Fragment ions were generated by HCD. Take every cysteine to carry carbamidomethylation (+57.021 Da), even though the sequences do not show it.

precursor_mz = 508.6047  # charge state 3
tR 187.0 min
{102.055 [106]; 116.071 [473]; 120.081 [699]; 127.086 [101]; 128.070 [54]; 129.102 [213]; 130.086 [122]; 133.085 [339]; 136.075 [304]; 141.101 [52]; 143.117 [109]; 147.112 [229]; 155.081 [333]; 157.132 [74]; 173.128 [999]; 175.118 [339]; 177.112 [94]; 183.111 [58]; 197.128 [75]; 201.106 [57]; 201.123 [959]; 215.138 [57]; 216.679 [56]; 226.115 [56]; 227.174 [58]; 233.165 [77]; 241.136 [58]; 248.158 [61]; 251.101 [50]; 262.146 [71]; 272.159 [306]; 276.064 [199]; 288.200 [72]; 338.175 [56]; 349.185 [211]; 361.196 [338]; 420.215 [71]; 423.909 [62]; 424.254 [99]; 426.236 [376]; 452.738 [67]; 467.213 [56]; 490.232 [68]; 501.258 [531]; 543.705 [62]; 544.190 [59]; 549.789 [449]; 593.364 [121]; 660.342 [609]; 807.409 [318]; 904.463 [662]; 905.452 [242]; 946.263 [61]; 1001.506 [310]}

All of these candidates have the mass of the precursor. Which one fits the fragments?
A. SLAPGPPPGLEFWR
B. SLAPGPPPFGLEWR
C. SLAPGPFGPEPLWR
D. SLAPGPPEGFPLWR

B, sequence SLAPGPPPFGLEWR. b and y ions that find a matching peak: 11 for A, 13 for B, 8 for C and 10 for D.

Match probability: 99%
Peak labels: a2 = 173.128, b2 = 201.123, immonium F = 120.081, y7 = 904.463, y5 = 660.342, y8^2 = 501.258, y9^2 = 549.789, b5 = 426.236, y1 = 175.118, y2 = 361.196, int(PG) = 155.081, y6 = 807.409, y8 = 1001.506, b3 = 272.159, int(PGPP) = 349.185, immonium E = 102.055, int(PG-CO) = 127.086, y3 = 490.232, y7^2 = 452.738, b2-H2O = 183.111, int(APG) = 226.115